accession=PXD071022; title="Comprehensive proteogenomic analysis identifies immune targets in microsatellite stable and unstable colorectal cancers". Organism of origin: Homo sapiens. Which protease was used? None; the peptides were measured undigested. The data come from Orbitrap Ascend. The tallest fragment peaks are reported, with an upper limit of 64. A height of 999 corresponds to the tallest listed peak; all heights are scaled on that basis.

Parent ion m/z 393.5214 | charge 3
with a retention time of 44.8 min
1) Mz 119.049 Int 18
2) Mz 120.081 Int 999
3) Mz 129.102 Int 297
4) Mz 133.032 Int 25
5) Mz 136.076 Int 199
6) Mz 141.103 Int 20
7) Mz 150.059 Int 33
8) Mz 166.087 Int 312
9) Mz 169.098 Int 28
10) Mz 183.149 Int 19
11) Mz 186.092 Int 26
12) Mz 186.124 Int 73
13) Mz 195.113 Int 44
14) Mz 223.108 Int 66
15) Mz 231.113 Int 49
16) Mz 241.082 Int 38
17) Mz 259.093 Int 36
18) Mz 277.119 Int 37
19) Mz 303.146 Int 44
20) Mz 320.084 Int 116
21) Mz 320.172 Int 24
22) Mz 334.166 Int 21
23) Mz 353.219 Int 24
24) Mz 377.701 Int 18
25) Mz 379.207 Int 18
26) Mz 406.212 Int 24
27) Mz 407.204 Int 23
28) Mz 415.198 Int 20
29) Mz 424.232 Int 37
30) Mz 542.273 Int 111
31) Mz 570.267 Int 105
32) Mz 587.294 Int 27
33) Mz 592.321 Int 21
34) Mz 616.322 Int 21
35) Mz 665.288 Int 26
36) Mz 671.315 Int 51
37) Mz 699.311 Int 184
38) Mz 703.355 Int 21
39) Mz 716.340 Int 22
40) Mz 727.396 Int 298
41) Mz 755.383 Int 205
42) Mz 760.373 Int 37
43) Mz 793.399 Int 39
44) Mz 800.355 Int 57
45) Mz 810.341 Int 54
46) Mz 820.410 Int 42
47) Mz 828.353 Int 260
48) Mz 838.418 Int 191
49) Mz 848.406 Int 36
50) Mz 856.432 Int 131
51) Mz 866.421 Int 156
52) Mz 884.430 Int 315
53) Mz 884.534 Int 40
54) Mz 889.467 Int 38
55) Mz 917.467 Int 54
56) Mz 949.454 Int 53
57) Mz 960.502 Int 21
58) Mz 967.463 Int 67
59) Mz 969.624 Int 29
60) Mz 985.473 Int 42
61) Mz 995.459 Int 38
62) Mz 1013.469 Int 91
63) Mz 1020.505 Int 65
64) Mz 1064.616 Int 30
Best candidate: GKYRSYEEF
Match probability: 99%
Calculated monoisotopic mass: 1177.5404 Da; Error: +1.7 ppm; Intensity explained: 51%; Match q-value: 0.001; Organism: Homo sapiens; Observed mass: 1177.542 Da
Fragment annotation:
- F immonium, 120.081
- b7, 884.430
- y1, 166.087
- b6, 755.383
- Y immonium, 136.076
- b7-H2O, 866.421
- a7, 856.432
- int. YRSY, 570.267
- b8, 1013.469
- b2, 186.124
- a8, 985.473
- int. EE-H2O, 241.082
- b8-H2O, 995.459
- y2-H2O, 277.119
- int. EE, 259.093
- b2-NH3, 169.098
- int. YR, 320.172
- int. YRS, 407.204
- b5, 592.321